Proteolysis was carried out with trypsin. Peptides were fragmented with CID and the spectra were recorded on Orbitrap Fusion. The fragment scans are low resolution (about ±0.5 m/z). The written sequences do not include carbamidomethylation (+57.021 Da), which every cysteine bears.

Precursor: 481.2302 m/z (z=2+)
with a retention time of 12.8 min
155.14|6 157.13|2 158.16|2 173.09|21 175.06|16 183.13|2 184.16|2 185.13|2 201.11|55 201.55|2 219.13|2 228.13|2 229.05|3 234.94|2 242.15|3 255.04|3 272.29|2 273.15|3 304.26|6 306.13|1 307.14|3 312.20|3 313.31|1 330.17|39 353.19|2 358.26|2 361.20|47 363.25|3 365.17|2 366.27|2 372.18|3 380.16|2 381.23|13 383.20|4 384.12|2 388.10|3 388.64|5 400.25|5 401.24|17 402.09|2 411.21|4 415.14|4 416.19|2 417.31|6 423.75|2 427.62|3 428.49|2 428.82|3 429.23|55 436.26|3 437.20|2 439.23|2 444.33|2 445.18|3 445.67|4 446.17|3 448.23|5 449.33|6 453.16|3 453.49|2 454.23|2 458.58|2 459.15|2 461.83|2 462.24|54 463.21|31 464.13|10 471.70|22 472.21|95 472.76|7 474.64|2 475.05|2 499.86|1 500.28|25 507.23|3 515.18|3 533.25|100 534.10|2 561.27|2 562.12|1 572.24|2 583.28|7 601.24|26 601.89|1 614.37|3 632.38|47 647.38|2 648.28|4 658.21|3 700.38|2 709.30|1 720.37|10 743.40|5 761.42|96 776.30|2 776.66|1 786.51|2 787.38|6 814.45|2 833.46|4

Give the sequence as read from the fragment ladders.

The neutral mass is 960.446 Da for the 2+ precursor at m/z 481.2302.

Start at 19.018 (water plus a proton) and follow the y series from the C-terminus:
y1 175.06: +156.04 = R
y2 304.26: +129.20 = E
y3 361.20: +56.94 = G
y4 462.24: +101.04 = T
y5 533.25: +71.01 = A
y6 632.38: +99.13 = V
y7 761.42: +129.04 = E
What is left from the last y ion to MH+: 200.03 = a gap that could be A + E, or L/I + S, or T + V

b ladder, read from the N-terminal end, beginning with a proton (1.007):
b2 201.11: +200.10 = a gap that could be A + E, or L/I + S, or T + V
b3 330.17: +129.06 = E
b4 429.23: +99.06 = V
b5 500.28: +71.05 = A
b6 601.24: +100.96 = T
b 787.38: +186.14 = a gap that could be W, or A + D, or E + G, or S + V
Spacing between the final b ion and MH+ minus water: 156.06 = R

Partial sequence: (200.10 Da)EVATGER.

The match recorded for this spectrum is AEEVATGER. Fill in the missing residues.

AE weighs 200.080, for the gap of 200.10.
Its calculated mass is 960.451 Da, and the precursor gives 960.446.

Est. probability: 99%
Peaks accounted for: 175.06 y1 | 304.26 y2 | 361.20 y3 | 462.24 y4 | 533.25 y5 | 632.38 y6 | 761.42 y7 | 381.23 y7^2 | 201.11 b2 | 330.17 b3 | 429.23 b4 | 500.28 b5 | 601.24 b6 | 787.38 b8 | 157.13 y1-H2O | 444.33 y4-H2O | 445.18 y4-NH3 | 614.37 y6-H2O | 743.40 y7-H2O | 183.13 b2-H2O | 312.20 b3-H2O | 411.21 b4-H2O | 583.28 b6-H2O | 173.09 a2 | 401.24 a4 | 472.21 p-H2O^2 | 534.10 y5 M+1